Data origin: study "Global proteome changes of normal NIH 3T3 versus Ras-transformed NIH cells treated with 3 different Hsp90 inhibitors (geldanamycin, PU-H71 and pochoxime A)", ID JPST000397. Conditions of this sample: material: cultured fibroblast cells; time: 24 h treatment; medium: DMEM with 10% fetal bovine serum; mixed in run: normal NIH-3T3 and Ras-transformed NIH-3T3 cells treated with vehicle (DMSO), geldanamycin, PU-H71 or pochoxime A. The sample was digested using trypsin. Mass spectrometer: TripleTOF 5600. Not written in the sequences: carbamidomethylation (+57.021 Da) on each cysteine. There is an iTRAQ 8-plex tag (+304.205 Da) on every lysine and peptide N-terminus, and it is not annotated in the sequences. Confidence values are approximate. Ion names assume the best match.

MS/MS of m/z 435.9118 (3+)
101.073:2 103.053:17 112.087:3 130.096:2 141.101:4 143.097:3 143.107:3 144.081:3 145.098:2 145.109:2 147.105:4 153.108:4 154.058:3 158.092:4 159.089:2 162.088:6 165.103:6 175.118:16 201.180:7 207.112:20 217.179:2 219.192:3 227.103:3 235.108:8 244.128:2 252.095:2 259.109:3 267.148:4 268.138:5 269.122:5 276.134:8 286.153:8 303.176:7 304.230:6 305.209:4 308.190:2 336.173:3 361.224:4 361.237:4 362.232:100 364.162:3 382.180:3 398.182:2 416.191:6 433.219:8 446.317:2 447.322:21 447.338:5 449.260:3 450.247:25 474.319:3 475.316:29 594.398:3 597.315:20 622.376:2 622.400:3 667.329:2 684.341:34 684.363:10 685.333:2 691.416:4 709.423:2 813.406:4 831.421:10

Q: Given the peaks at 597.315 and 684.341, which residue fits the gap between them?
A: Between the peaks lies a gap of 87.026, matching serine (S), for which the residue mass is 87.032.

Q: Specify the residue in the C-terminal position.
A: The residue is arginine (R).

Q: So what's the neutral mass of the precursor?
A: Evaluating 3 × (m/z − 1.00728) gives 1304.714 Da.

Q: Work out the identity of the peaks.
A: 112.087: Imm-R-NH3, 158.092: y1-NH3, 175.118: y1, 207.112: FS-CO internal, 235.108: FS internal, 276.134: FQ internal, 286.153: y2-NH3, 303.176: y2, 305.209: cleaved tag, 362.232: b1, 433.219: y3-NH3, 447.322: a2, 450.247: y3, 475.316: b2, 594.398: a3, 597.315: y4, 622.376: b3, 667.329: y5-NH3, 684.341: y5, 691.416: b4-H2O, 709.423: b4, 813.406: y6-H2O, 831.421: y6

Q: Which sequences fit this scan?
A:
#1 GIFSFFQR, probability 99%